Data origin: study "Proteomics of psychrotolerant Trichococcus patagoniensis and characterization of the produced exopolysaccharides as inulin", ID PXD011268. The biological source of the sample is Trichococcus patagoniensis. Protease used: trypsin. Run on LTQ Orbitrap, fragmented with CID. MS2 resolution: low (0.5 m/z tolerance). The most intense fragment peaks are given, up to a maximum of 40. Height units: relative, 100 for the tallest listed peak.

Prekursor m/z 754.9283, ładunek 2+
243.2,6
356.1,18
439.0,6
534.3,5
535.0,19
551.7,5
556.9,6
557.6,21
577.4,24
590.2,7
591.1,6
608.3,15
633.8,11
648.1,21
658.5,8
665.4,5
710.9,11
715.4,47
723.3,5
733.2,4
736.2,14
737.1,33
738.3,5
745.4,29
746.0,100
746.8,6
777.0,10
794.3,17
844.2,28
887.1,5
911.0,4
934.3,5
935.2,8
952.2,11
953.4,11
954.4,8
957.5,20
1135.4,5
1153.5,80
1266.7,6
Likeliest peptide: QNLPVLEGTPTLAR
Estimated confidence: 99%
Mods: none; Monoisotopic mass: 1507.8358 Da; Precursor mass error: +4.1 ppm; Share of listed intensity explained: 60%; Species: Trichococcus patagoniensis; Residues whose order the peaks leave open: Q1-N2, P4-V5, P10-R14
Annotated peaks:
658.5  y6
715.4  y7
844.2  y8
957.5  y9
1153.5  y11
577.4  y11++
1266.7  y12
633.8  y12++
243.2  b2
356.1  b3
665.4  b6
794.3  b7
952.2  b9
1135.4  y11-H2O
534.3  b5-H2O
934.3  b9-H2O
746.0  precursor-H2O++